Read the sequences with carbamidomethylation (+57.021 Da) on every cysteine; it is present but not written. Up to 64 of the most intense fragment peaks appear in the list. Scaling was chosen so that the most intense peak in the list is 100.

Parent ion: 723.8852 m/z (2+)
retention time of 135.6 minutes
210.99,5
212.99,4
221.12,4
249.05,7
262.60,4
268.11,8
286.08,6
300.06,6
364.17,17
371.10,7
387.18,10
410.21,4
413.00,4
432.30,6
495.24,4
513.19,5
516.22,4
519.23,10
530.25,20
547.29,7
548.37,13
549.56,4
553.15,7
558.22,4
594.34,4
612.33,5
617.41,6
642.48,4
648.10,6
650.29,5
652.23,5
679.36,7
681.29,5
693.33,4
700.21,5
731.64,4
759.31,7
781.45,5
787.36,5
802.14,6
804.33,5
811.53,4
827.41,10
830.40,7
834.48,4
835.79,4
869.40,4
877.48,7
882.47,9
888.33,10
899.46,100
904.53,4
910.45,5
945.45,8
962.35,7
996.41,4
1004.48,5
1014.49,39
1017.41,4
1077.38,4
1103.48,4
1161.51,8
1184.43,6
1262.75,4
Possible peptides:
1. ALTFDPANTEVLR | very strong, 99%
Elemental formula: C64H103N17O21
Monoisotopic mass: 1445.7514 Da
Share of listed intensity explained: 47%
Backbone bonds with an ion: 7 of 12
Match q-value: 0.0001
Annotated peaks: 268.11 is b3-H2O; 286.08 is b3; 387.18 is y3; 516.22 is y4; 530.25 is b5-H2O; 548.37 is b5; 549.56 is b5 M+1; 617.41 is y5; 830.40 is b8; 882.47 is y8-NH3; 899.46 is y8; 996.41 is y9-H2O; 1014.49 is y9; 1161.51 is y10; 1262.75 is y11

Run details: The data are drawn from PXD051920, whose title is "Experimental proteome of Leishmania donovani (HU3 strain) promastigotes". Derived from Leishmania donovani. Conditions of this sample: strain: HU3; material: promastigote cells; time: mid-logarithmic growth phase; medium: RPMI with 10% fetal bovine serum and hemin. Digestion of the proteins employed trypsin. MS instrument: LTQ Orbitrap Velos. Fragment m/z values are accurate only to about 0.5.